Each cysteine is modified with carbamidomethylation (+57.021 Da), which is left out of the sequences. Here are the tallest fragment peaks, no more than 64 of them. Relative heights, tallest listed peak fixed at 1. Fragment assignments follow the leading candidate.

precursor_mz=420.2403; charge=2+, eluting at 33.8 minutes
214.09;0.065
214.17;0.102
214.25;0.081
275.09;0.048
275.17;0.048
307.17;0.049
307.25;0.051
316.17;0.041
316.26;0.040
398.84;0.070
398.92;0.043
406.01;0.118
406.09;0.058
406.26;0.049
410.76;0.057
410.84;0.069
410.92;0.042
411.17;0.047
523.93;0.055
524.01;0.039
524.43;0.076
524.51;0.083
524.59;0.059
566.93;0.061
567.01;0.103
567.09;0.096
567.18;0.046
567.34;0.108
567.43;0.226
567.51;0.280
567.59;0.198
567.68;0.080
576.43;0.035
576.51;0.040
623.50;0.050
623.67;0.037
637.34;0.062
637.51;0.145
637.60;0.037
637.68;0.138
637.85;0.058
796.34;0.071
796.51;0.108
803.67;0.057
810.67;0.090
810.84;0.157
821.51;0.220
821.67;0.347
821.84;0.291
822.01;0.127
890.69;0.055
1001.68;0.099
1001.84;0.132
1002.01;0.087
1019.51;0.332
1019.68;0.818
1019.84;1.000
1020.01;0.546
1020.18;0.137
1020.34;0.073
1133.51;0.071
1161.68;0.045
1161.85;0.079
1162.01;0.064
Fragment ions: 316.17 -> b3; 524.51 -> y4; 637.51 -> y5
Suggested sequence: SDLLVHR
Probability: 30%
Precursor neutral mass: 838.466 Da

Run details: Species listed for the study: Mycoplasmoides genitalium G37 and Mycoplasma mycoides subsp. capri str. GM12. Recorded for this sample: strain: JCVI-Syn3A; material: membrane-enriched cell fraction; genotype: synthetic minimal genome; medium: SP4 medium with 3 mg/mL maltose; time: stationary phase; extract: trypsin/Lys-C digest, C18 cleanup. Digested with trypsin. Spectra from LTQ Orbitrap Velos Pro. Fragments were measured at unit resolution, so match them within 0.5 m/z.